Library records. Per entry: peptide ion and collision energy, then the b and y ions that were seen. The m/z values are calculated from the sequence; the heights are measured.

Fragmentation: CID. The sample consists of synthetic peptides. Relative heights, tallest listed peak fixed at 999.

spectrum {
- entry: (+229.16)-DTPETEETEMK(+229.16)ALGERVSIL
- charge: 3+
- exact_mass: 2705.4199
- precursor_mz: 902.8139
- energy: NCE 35
         Product m/z    RelativeIntensity           assignment
              345.20                  366                   b1
              443.77                   22                y8 2+
              446.24                  222                   b2
              479.29                   22                y9 2+
              543.30                   22                   b3
              587.39                  311                   y5
              657.92                   67               y10 2+
              672.34                  266                   b4
              716.43                  111                   y6
              723.44                  366               y11 2+
              773.45                  555                   y7
              787.96                  144               y12 2+
              838.48                  633               y13 2+
              875.43                  744               b11 2+
              886.54                  255                   y8
              903.01                   22               y14 2+
              910.95                  333               b12 2+
              957.57                  322                   y9
              967.50                  500               b13 2+
              996.01                  200               b14 2+
             1018.05                  466               y16 2+
             1031.47                  266                   b7
             1060.53                  555               b15 2+
             1082.57                  111               y17 2+
             1131.10                  999               y18 2+
             1132.52                  422                   b8
             1138.58                   56               b16 2+
             1181.62                  722               y19 2+
             1188.11                   44               b17 2+
             1231.63                   89               b18 2+
             1261.56                  178                   b9
             1288.17                   22               b19 2+
             1314.83                   78                  y10
             1392.60                   56                  b10
             1445.87                   56                  y11
             1574.91                   33                  y12
             1675.96                   33                  y13
}

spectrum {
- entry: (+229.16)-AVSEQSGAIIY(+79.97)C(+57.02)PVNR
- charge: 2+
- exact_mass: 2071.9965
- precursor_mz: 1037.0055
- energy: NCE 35
         Product m/z    RelativeIntensity           assignment
              301.21                  120                   b1
              400.28                  280                   b2
              485.28                  310                   y4
              487.31                  230                   b3
              557.76                   60                y8 2+
              616.35                  380                   b4
              645.31                  519                   y5
              729.33                   20               y12 2+
              744.41                  420                   b5
              793.86                   10               y13 2+
              831.44                  370                   b6
              837.37                   40               y14 2+
              886.91                   80               y15 2+
              888.34                  999                   y6
              959.50                  849                   b8
             1001.43                  839                   y7
             1072.58                  709                   b9
             1114.51                  370                   y8
             1185.55                  729                   y9
             1242.57                  470                  y10
             1329.60                  390                  y11
             1428.70                  450                  b11
             1457.66                   20                  y12
             1586.70                   40                  y13
             1588.73                  210                  b12
             1673.74                  250                  y14
             1685.78                   10                  b13
             1772.80                  110                  y15
             1784.85                  260                  b14
             1898.89                   90                  b15
}

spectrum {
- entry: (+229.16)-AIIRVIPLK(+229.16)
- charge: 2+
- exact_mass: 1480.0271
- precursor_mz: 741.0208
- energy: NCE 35
         Product m/z    RelativeIntensity           assignment
              301.21                  100                   b1
              342.24                   20                b4 2+
              376.28                  440                   y1
              399.79                   20                y5 2+
              414.29                  150                   b2
              448.32                   50                b6 2+
              477.84                   30                y6 2+
              489.36                  110                   y2
              496.84                   10                b7 2+
              527.38                  100                   b3
              534.38                   60                y7 2+
              553.39                   40                b8 2+
              586.41                  999                   y3
              590.92                   50                y8 2+
              683.48                  210                   b4
              699.50                  250                   y4
              782.54                  100                   b5
              798.57                  180                   y5
              895.63                  509                   b6
              954.67                   70                   y6
              992.68                   20                   b7
             1067.75                   70                   y7
             1105.77                  240                   b8
             1180.83                   90                   y8
}

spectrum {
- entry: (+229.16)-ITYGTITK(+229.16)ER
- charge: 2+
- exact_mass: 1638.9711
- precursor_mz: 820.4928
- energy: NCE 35
         Product m/z    RelativeIntensity           assignment
              304.16                   24                   y2
              343.25                  341                   b1
              444.30                  212                   b2
              517.31                   24                y7 2+
              598.85                   35                y8 2+
              607.37                  153                   b3
              649.37                  141                y9 2+
              661.42                   59                   y3
              664.39                  106                   b4
              668.92                   82                b8 2+
              733.44                  376                b9 2+
              762.47                  188                   y4
              765.43                  118                   b5
              875.55                   94                   y5
              878.52                   94                   b6
              976.60                   94                   y6
              979.57                   35                   b7
             1033.62                  470                   y7
             1196.68                  376                   y8
             1297.73                  999                   y9
             1336.82                   47                   b8
             1465.87                  364                   b9
}

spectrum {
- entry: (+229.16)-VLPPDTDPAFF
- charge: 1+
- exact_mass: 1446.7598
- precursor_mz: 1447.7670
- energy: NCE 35
         Product m/z    RelativeIntensity           assignment
              442.32                  100                   b2
              481.24                   10                   y4
              539.38                   10                   b3
              751.46                  310                   b5
              852.50                   40                   b6
              909.40                   40                   y8
              967.53                  999                   b7
             1006.45                  919                   y9
             1119.54                  250                  y10
             1135.62                  110                   b9
             1282.69                  380                  b10
}

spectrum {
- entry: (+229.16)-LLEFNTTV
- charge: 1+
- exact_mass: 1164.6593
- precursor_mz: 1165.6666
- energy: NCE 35
         Product m/z    RelativeIntensity           assignment
              343.25                   80                   b1
              456.34                  330                   b2
              585.38                  949                   b3
              732.45                  609                   b4
              823.42                   40                   y7
              846.49                  869                   b5
              947.54                  969                   b6
             1048.59                  999                   b7
}

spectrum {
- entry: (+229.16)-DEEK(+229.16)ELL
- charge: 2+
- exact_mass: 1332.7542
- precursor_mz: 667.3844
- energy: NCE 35
         Product m/z    RelativeIntensity           assignment
              345.20                  250                   b1
              474.24                  170                   b2
              480.77                  160                b4 2+
              495.29                  150                y6 2+
              545.30                  999                b5 2+
              601.84                  879                b6 2+
              603.28                  140                   b3
              731.49                  140                   y4
              860.53                  190                   y5
              989.57                  220                   y6
             1089.58                   20                   b5
}

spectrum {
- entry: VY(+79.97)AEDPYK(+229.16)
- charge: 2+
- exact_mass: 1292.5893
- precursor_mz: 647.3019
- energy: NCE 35
         Product m/z    RelativeIntensity           assignment
              343.11                  370                   b2
              376.28                  260                   y1
              414.14                  120                   b3
              440.73                   30                y5 2+
              476.25                   10                y6 2+
              539.34                   80                   y2
              543.19                  370                   b4
              597.77                  649                y7 2+
              636.39                  999                   y3
              658.21                  639                   b5
              751.42                  430                   y4
              755.26                   30                   b6
              880.46                  140                   y5
              918.33                  130                   b7
              951.50                  310                   y6
}

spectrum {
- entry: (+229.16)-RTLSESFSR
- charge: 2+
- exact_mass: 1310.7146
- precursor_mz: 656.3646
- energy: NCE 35
         Product m/z    RelativeIntensity           assignment
              248.63                   30                y4 2+
              262.15                   20                   y2
              313.15                   30                y5 2+
              344.22                  170                b4 2+
              386.27                  100                   b1
              409.22                   70                   y3
              413.21                  999                y7 2+
              452.26                   40                b6 2+
              487.32                   40                   b2
              496.25                  500                   y4
              525.79                   50                b7 2+
              569.31                  220                b8 2+
              600.40                   50                   b3
              625.29                  819                   y5
              687.44                   50                   b4
              712.33                   50                   y6
              816.48                  310                   b5
              825.41                   70                   y7
              903.51                   20                   b6
              926.46                  280                   y8
             1050.58                   50                   b7
             1137.61                  180                   b8
}

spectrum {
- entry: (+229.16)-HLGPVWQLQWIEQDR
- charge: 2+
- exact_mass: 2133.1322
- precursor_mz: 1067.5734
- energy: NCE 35
         Product m/z    RelativeIntensity           assignment
              367.23                  596                   b1
              418.20                  145                   y3
              480.31                  596                   b2
              524.30                  113                b7 2+
              537.33                  387                   b3
              547.25                  145                   y4
              580.84                   81                b8 2+
              634.39                   32                   b4
              644.87                   64                b9 2+
              660.33                  177                   y5
              701.35                   32               y10 2+
              733.46                  338                   b5
              737.91                  113               b10 2+
              794.45                   81               b11 2+
              799.41                   48               y12 2+
              846.41                  387                   y6
              858.97                   32               b12 2+
              884.46                   64               y14 2+
              919.54                  193                   b6
              923.00                   48               b13 2+
              974.47                  210                   y7
              980.52                  113               b14 2+
             1047.59                  290                   b7
             1087.55                  306                   y8
             1160.68                  210                   b8
             1215.61                  258                   y9
             1288.74                  306                   b9
             1401.69                  435                  y10
             1474.82                  129                  b10
             1500.76                   48                  y11
             1587.90                  145                  b11
             1597.81                  516                  y12
             1654.83                  999                  y13
             1716.94                  113                  b12
             1767.92                  548                  y14
             1845.00                   32                  b13
             1960.03                  290                  b14
}

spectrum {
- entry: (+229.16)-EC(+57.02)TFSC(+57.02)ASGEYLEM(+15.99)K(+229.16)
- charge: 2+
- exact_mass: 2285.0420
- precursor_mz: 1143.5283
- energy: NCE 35
         Product m/z    RelativeIntensity           assignment
              376.28                  500                   y1
              767.36                  999                   b4
              854.39                  500                   b5
             1014.42                  500                   b6
             1085.46                  999                   b7
             1114.57                  500                   y7
             1172.49                  500                   b8
             1201.60                  500                   y8
             1358.56                  999                  b10
             1519.70                  500                  y11
             1521.62                  500                  b11
             1634.70                  500                  b12
             1763.75                  999                  b13
}

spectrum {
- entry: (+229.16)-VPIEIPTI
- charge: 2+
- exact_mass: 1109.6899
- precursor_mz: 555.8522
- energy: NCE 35
         Product m/z    RelativeIntensity           assignment
              233.15                   20                   y2
              329.24                   30                   b1
              330.20                  659                   y3
              443.29                  130                   y4
              539.38                   30                   b3
              668.42                   40                   b4
              781.50                  999                   b5
              782.47                  360                   y7
}

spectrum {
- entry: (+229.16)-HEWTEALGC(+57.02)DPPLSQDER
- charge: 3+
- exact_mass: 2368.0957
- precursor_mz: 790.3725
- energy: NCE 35
         Product m/z    RelativeIntensity           assignment
              304.16                  160                   y2
              419.19                   80                   y3
              456.72                  120                b5 2+
              471.24                  639                y8 2+
              528.75                   80                y9 2+
              547.25                  120                   y4
              548.78                  200                b7 2+
              608.77                  120               y10 2+
              634.28                  440                   y5
              657.31                  200                b9 2+
              682.35                   80                   b3
              729.34                   40               y13 2+
              747.36                  120                   y6
              763.35                  320               b11 2+
              811.88                   40               b12 2+
              844.42                  240                   y7
              868.42                  519               b13 2+
              911.94                   40               b14 2+
              912.44                  240                   b5
              941.47                  999                   y8
              975.96                   40               b15 2+
              983.48                  160                   b6
             1033.48                  120               b16 2+
             1056.50                  240                   y9
             1096.56                  160                   b7
             1098.00                  200               b17 2+
             1153.58                  120                   b8
             1216.53                   80                  y10
             1273.55                  240                  y11
             1313.61                   40                   b9
             1428.64                  280                  b10
}